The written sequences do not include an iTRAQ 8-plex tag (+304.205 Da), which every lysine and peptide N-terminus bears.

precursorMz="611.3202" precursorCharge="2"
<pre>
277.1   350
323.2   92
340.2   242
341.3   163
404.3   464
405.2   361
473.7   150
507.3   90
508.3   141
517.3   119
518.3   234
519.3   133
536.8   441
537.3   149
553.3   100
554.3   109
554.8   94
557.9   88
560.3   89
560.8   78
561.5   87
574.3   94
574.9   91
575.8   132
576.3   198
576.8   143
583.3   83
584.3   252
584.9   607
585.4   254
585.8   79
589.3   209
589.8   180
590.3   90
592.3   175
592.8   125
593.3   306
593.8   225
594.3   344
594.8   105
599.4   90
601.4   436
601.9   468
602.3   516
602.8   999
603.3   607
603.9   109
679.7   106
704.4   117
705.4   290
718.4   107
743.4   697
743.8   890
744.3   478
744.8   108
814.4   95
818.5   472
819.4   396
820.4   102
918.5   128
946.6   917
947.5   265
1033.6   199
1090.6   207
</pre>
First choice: VDNALQSGN, probability 98%
Monoisotopic mass: 1220.6304 Da
Error: -3.7 ppm
Cleavages seen: 6 of 8
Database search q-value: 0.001
Residues whose order the peaks leave open: S7-N9
Fragment matches:
- y3, 277.1
- y4, 405.2
- y5, 518.3
- y6, 589.3
- y8, 818.5
- b1, 404.3
- b2, 519.3
- b4, 704.4
- parent-H2O(2+), 602.3

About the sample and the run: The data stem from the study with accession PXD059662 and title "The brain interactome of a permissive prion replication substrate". Biological source: Mus musculus. Recorded for this sample: material: brain; treatment: in vivo formaldehyde crosslinking (transcardiac perfusion); extract: anti-PrP immunoprecipitation eluate (HuM-D18 Fab), tryptic peptides. The proteins were cleaved with trypsin. Acquired on Orbitrap Fusion with CID. Fragment masses are of low resolution, good to about 0.5 m/z.